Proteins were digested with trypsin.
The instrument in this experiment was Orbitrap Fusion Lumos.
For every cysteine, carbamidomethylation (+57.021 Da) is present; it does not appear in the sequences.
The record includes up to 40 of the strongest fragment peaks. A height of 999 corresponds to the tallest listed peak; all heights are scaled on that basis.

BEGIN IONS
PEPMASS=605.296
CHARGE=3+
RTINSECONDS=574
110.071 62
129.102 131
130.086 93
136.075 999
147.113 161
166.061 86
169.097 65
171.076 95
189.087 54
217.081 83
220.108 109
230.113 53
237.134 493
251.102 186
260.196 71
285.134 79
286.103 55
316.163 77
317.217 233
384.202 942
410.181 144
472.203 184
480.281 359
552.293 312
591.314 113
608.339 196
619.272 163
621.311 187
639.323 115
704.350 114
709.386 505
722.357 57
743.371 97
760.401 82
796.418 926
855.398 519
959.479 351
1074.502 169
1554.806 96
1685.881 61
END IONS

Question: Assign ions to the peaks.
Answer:
147.11 y1 +K
260.20 y2 +L
317.22 y3 +G
480.28 y4 +Y
608.34 y5 +Q
709.39 y6 +T
796.42 y7 +S
959.48 y8 +Y
1074.50 y9 +D
237.13 b2 +VH
384.20 b3 +F
552.29 b5 +PA
639.32 b6 +S
855.40 b8 +TD
129.10 y1-H2O
130.09 y1-NH3
591.31 y5-NH3
621.31 b6-H2O
722.36 b7-H2O
169.10 int PA
171.08 int ST-H2O
189.09 int ST
217.08 int TD
230.11 int TQ
251.10 int YS
285.13 int HF
316.16 int FPA
472.20 int PASTD
110.07 H immonium
136.08 Y immonium

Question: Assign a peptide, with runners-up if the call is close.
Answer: VHFPASTDYSTQYGLK
ID confidence: high, 99%

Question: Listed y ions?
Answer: y1, y2, y3, y4, y5, y6, y7, y8 and y9.